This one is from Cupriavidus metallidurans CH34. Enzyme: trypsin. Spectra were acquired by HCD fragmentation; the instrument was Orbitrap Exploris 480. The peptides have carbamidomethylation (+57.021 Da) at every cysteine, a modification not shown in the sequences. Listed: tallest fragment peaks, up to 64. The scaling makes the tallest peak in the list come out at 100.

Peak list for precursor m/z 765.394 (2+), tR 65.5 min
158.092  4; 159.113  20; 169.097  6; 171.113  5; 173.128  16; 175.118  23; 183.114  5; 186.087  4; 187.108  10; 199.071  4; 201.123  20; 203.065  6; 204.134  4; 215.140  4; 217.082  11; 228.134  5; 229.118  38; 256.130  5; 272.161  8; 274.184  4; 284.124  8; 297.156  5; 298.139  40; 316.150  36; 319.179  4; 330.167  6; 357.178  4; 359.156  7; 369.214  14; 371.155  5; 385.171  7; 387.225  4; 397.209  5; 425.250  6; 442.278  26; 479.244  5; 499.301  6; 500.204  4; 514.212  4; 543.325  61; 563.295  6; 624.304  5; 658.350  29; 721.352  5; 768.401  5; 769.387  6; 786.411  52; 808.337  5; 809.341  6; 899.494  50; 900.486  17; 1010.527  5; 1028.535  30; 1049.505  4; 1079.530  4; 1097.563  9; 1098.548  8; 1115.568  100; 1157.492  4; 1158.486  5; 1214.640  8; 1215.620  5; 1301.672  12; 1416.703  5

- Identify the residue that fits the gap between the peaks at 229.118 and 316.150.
  Gap: 87.032 | Match: serine (S) | Residue mass: 87.032

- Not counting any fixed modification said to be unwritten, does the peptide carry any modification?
  Yes, the peptide carries deamidation on N2.

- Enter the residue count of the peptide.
  Number of residues: 14.

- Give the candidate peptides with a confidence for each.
  LN[Deamidated]SVSELQDTPAVR 0.99

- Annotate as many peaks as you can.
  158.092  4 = y1-NH3+; 159.113  20 = int(SV-CO); 169.097  6 = int(PA); 171.113  5 = int(AV); 173.128  16 = ?; 175.118  23 = y1+; 183.114  5 = ?; 186.087  4 = ?; 187.108  10 = int(SV); 199.071  4 = int(SE-H2O); 201.123  20 = a2+; 203.065  6 = int(N[Deamidated]S); 204.134  4 = ?; 215.140  4 = ?; 217.082  11 = int(SE); 228.134  5 = ?; 229.118  38 = b2+; 256.130  5 = ?; 272.161  8 = ?; 274.184  4 = y2+; 284.124  8 = ?; 297.156  5 = ?; 298.139  40 = b3-H2O+; 316.150  36 = b3+; 319.179  4 = ?; 330.167  6 = int(SEL); 357.178  4 = int(LQD); 359.156  7 = ?; 369.214  14 = int(TPAV); 371.155  5 = ?; 385.171  7 = int(DTPA); 387.225  4 = ?; 397.209  5 = b4-H2O+; 425.250  6 = y4-NH3+; 442.278  26 = y4+; 479.244  5 = ?; 499.301  6 = ?; 500.204  4 = ?; 514.212  4 = ?; 543.325  61 = y5+; 563.295  6 = ?; 624.304  5 = ?; 658.350  29 = y6+; 721.352  5 = ?; 768.401  5 = y7-H2O+; 769.387  6 = y7-NH3+; 786.411  52 = y7+; 808.337  5 = ?; 809.341  6 = ?; 899.494  50 = y8+; 900.486  17 = ?; 1010.527  5 = y9-H2O+; 1028.535  30 = y9+; 1049.505  4 = ?; 1079.530  4 = ?; 1097.563  9 = y10-H2O+; 1098.548  8 = y10-NH3+; 1115.568  100 = y10+; 1157.492  4 = ?; 1158.486  5 = ?; 1214.640  8 = y11+; 1215.620  5 = ?; 1301.672  12 = y12+; 1416.703  5 = y13+

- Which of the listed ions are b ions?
  b2 and b3.